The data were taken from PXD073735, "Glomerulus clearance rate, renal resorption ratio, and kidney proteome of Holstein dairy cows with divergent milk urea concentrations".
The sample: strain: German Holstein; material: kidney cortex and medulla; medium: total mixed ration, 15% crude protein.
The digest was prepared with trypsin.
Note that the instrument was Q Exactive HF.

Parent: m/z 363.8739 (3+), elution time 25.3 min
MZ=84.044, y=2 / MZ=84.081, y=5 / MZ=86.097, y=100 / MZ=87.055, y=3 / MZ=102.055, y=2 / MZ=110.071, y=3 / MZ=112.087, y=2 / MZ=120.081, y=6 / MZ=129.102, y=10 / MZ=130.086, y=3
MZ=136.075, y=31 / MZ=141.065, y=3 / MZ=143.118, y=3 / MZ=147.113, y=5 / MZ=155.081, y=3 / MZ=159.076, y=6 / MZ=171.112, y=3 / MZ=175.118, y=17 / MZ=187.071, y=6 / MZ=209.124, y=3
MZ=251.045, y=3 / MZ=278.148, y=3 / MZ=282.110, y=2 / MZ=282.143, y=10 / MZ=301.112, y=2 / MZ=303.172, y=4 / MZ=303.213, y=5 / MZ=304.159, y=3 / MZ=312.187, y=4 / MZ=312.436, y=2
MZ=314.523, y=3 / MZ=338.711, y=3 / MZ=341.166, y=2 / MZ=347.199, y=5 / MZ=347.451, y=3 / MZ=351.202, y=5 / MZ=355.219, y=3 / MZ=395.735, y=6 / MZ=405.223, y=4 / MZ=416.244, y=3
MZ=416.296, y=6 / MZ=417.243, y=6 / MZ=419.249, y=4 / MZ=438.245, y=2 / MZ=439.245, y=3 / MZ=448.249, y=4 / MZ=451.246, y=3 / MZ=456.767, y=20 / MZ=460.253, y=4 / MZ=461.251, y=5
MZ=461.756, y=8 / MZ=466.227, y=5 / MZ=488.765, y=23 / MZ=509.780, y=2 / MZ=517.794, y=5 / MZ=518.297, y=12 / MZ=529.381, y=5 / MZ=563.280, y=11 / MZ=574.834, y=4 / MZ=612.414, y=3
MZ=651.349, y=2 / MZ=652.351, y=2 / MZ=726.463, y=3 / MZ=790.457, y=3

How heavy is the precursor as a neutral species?
By the relation M = (m/z − 1.00728) × 3, M is 1088.600 Da.

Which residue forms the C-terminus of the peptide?
The residue is arginine (R).

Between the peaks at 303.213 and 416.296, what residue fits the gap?
Observed difference: 113.083. Matching residue: leucine or isoleucine (L/I). Residue mass: 113.084.

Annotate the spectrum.
- y1, 175.118
- y2, 303.213
- y3, 416.296
- y4, 529.381
- y5²⁺, 338.711
- y6, 790.457
- y6²⁺, 395.735
- y7²⁺, 460.253
- y8²⁺, 488.765
- b2, 171.112
- y5-CH4SO, 612.414
- y6-CH4SO, 726.463
- y7-H2O²⁺, 451.246
- y8-CH4SO²⁺, 456.767
- b3-H2O, 282.143
- a2, 143.118
- internal GE-CO, 159.076
- internal GE, 187.071
- internal GEN, 301.112
- imm(E-H2O), 84.044
- imm(K-NH3), 84.081
- imm(L/I), 86.097
- imm(N), 87.055
- imm(E), 102.055
- imm(R-NH3), 112.087

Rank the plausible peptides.
- LGENM(+15.99)ILKR (prob. 99%)

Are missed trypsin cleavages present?
Missed after K8; count 1.

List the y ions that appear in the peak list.
y1, y2, y3, y4, y5, y6, y7 and y8.

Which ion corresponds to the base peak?
The identity of the m/z 86.097 peak is imm(L/I): the immonium ion of leucine or isoleucine.